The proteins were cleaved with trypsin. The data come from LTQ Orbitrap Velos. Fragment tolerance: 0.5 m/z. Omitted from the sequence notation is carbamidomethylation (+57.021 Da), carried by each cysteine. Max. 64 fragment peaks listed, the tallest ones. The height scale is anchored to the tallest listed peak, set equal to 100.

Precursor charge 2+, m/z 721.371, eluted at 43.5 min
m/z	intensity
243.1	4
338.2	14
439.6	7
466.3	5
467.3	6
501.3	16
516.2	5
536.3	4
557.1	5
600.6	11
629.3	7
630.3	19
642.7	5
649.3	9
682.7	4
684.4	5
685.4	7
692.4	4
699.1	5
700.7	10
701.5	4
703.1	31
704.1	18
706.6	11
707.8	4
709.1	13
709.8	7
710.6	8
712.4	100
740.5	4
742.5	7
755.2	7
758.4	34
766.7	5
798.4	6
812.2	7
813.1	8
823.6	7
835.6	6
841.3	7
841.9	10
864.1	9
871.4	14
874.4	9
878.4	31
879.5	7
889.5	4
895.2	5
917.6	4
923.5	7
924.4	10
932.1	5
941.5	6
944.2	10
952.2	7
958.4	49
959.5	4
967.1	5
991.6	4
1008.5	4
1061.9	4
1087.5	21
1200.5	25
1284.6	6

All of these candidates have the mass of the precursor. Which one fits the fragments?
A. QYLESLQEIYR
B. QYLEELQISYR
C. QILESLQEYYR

QILESLQEYYR, candidate C. Matched ions (b and y): 2 for A, 1 for B and 12 for C.

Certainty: 99%
Annotated peaks:
y3	501.3
y4	630.3
y5	758.4
y6	871.4
y7	958.4
y8	1087.5
y9	1200.5
b6	684.4
b4-H2O	466.3
b4-NH3	467.3
b8-H2O	923.5
b8-NH3	924.4
y2 or b3-NH3	338.2
parent-H2O²⁺	712.4
y7 iso1	959.5